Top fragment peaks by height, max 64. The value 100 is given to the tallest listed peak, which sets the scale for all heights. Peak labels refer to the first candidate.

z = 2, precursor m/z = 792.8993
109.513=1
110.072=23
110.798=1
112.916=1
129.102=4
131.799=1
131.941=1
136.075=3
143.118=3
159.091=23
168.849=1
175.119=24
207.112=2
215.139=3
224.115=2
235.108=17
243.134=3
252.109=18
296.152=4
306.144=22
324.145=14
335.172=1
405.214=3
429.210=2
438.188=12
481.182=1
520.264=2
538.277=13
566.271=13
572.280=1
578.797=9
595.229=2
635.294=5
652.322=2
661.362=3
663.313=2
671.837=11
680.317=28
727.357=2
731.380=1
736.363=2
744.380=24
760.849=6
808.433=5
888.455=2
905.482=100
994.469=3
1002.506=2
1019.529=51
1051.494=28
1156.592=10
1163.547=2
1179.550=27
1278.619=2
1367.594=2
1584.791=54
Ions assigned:
imm(H)	110.072
imm(W)	159.091
y1	175.119
a2	215.139
int(HN-CO)	224.115
b2	243.134
int(HN)	252.109
int(WH-CO)	296.152
int(WH)	324.145
b3	429.210
int(WHN)	438.188
a4	538.277
b4	566.271
y10^2	578.797
a5	652.322
y6	661.362
y11^2	671.837
b5	680.317
y12-H2O^2	727.357
y12^2	736.363
y7	808.433
y8-NH3	888.455
y8	905.482
y9-NH3	1002.506
y9	1019.529
y10	1156.592
b11-NH3	1278.619
parent	1584.791
Call: LEWHNPFGSVKDR (firm)
Chemical formula: C72H105N21O20
Monoisotopic mass: 1583.7845 Da
Share of listed intensity explained: 72%
Cleavages seen: 8 of 12
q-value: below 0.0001
From protein: Cysteine synthase (cysM2, A0A060HED8)
Protein positions: 35-47
Species: Nitrososphaera viennensis

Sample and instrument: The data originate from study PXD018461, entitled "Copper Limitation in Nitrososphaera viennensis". The specimen is from Nitrososphaera viennensis EN76. Sample details: strain: EN76; material: cells; treatment: copper limitation (TETA chelator); time: 13 days; extract: TRIzol protein extract. Protease used: trypsin. Acquisition was done on Q Exactive Plus. Charge deconvolution was applied to those fragments whose charge was readable.